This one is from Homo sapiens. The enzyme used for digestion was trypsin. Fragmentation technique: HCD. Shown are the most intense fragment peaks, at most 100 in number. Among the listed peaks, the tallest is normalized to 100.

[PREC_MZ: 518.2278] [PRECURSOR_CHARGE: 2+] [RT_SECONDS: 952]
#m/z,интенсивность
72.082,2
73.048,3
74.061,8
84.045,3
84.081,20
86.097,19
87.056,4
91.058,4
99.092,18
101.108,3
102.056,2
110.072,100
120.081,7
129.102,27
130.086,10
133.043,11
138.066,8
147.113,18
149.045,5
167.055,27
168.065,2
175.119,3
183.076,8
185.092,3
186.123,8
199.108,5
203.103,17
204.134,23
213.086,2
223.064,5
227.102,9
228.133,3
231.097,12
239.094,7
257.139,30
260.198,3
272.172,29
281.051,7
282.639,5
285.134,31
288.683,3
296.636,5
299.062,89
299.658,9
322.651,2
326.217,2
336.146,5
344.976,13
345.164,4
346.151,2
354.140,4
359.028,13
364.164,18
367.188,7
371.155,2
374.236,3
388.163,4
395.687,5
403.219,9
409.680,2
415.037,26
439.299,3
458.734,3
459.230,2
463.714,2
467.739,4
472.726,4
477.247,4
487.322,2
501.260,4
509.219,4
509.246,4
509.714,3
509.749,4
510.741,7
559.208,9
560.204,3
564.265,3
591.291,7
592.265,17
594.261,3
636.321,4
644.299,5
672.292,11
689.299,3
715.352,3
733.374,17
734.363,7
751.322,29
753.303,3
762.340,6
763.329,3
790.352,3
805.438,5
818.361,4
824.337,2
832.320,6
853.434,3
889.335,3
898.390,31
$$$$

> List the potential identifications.
HFC(cam)NLC(cam)GK
Match confidence: 99%

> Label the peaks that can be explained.
147.11: y1 +K
204.13: y2 +G
364.16: y3 +C(cam)
477.25: y4 +L
591.29: y5 +N
751.32: y6 +C(cam)
898.39: y7 +F
285.13: b2 +HF
559.21: b4 +C(cam)N
672.29: b5 +L
832.32: b6 +C(cam)
889.34: b7 +G
129.10: y1-H2O
130.09: y1-NH3
186.12: y2-H2O
346.15: y3-H2O
257.14: a2
644.30: a5
509.22: precursor-H2O²⁺
509.71: precursor-NH3²⁺
388.16: int C(cam)NL
84.08: immonium K-NH3
86.10: immonium L/I
87.06: immonium N
101.11: immonium K
110.07: immonium H
120.08: immonium F
133.04: immonium C(cam)

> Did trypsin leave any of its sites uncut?
It has none.

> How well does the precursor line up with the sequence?
The m/z should be 518.2286 in theory, so the error is -1.5 ppm.

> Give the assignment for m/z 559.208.
For m/z 559.208, the assignment is b4: the first 4 residues (HFCN), charge 1+.

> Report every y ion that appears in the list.
y1, y2, y3, y4, y5, y6 and y7.